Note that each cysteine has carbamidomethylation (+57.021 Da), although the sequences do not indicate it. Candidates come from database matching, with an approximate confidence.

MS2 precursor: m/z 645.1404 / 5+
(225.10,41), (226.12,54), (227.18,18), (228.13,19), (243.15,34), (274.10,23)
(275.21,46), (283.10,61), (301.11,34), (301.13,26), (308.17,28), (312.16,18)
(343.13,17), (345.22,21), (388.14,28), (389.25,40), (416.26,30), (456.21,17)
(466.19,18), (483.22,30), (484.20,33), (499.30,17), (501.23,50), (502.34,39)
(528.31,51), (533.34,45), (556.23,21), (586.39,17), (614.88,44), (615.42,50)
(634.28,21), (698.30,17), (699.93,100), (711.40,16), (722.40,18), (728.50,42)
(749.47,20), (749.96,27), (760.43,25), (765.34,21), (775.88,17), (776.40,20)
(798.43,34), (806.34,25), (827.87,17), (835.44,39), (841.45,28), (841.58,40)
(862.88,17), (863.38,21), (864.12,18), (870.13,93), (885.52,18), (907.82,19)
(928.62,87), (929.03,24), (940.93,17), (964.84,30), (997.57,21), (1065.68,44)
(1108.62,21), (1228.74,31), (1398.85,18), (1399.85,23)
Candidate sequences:
#1 ISEGNLSQDFHHSSNAVGIYHSLIILNKK	confident
PTMs: none
Matched intensity: 70%
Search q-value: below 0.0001
Source protein: Methyl-accepting chemotaxis protein (VSAL_I1636, B6EMD7)
Residues: 236-264
Species: Aliivibrio salmonicida
Fragment matches: 275.21 y2; 389.25 y3; 502.34 y4; 615.42 y5; 728.50 y6; 841.58 y7; 928.62 y8; 1065.68 y9; 533.34 y9^2; 1228.74 y10; 614.88 y10^2; 1398.85 y12; 699.93 y12^2; 749.47 y13^2; 885.52 y16^2; 929.03 y17^2; 997.57 y18^2; 798.43 y21^3; 870.13 y23^3; 907.82 y24^3; 964.84 y26^3; 501.23 b5; 862.88 b16^2; 940.93 b18^2; 312.16 b3-18; 483.22 b5-18; 484.20 b5-17; 225.10 internal HS; 227.18 internal LI; 228.13 internal NL; 243.15 internal NK; 274.10 internal SEG; 283.10 internal EGN-18; 301.11 internal EGN; 301.13 internal YH; 388.14 internal SEGN; 749.96 y13^2 isotope; 863.38 b16^2 isotope; 1399.85 y12 isotope

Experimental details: Sample: Aliivibrio salmonicida LFI1238. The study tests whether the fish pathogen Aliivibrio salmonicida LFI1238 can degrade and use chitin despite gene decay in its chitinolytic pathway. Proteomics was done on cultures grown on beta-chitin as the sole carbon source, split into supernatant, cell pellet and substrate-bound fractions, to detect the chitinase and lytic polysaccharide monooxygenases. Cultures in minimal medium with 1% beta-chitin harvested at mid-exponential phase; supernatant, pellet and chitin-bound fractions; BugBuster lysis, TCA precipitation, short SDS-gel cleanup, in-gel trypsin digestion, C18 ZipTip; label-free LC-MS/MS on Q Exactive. Sample conditions: strain: LFI1238; medium: minimal medium with 1% beta-chitin as sole carbon source; time: mid-exponential phase. Peptides were produced with trypsin as the protease. Tandem mass spectra were obtained on Q Exactive by means of HCD fragmentation.